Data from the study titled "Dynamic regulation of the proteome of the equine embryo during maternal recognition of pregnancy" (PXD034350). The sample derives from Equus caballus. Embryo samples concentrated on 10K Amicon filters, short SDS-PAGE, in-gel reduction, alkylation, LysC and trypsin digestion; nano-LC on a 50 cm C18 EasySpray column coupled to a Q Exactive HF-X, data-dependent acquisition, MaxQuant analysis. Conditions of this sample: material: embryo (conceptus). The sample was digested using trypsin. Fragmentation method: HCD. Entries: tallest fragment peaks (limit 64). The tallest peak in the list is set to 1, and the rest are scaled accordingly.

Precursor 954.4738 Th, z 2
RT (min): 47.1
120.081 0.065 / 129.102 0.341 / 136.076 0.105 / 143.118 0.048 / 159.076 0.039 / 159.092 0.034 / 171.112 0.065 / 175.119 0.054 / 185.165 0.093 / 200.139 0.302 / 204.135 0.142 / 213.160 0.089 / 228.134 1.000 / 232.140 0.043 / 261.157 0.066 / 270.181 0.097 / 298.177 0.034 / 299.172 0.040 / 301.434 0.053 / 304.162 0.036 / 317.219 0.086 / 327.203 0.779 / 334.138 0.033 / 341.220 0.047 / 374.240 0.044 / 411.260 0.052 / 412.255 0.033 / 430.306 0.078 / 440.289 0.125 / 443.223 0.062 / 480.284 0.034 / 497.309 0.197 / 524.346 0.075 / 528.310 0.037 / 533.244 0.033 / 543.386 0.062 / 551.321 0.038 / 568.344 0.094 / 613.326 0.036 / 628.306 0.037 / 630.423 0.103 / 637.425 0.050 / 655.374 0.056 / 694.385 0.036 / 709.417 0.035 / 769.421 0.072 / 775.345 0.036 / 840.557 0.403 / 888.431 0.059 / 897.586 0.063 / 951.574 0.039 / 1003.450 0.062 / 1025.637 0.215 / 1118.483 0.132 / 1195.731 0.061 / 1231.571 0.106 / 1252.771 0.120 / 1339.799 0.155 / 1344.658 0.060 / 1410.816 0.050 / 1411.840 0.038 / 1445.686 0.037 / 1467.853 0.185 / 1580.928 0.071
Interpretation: LVYSTLIDDLNQWD(cam)R
Conf.: 40%
Peak identities: y1 (175.119); y3 (533.244); y5 (775.345); y6 (888.431); y7 (1003.450); y8 (1118.483); y9 (1231.571); y10 (1344.658); y11 (1445.686); b2 (213.160); a2 (185.165); Y immonium (136.076); W immonium (159.092)